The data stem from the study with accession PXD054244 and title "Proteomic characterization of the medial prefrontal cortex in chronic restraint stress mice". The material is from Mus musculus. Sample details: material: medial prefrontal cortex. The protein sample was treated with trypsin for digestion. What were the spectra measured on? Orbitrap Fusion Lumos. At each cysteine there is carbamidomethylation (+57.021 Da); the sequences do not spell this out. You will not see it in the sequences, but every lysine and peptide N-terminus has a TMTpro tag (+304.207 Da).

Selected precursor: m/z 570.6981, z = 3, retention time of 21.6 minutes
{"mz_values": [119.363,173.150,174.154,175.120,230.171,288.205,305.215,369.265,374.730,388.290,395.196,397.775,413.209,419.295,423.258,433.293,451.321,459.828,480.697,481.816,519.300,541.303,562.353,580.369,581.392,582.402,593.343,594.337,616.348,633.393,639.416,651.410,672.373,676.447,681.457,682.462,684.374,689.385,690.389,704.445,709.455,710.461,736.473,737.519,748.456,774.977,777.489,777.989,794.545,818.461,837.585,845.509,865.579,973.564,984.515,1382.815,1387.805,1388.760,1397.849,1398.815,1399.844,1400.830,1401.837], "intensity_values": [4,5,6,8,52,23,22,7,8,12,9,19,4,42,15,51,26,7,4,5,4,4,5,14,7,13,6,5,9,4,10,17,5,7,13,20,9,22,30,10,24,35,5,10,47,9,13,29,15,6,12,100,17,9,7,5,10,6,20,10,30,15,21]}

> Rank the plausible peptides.
KGAPPAEK (almost certain, 99%)

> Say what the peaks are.
tag ion: 305.215
b1++: 369.265
y4++: 374.730
internal-PPAE: 395.196
b2++: 397.775
y5++: 423.258
b3++: 433.293
y1: 451.321
b4++: 481.816
y2-H2O: 562.353
y2: 580.369
y3-H2O: 633.393
y3: 651.410
b1: 737.519
y4: 748.456
b2: 794.545
a3: 837.585
y5: 845.509
b3: 865.579
y7: 973.564

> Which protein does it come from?
Guanine nucleotide-exchange factor SEC12 (Preb, Q9WUQ2), residues 119 to 126.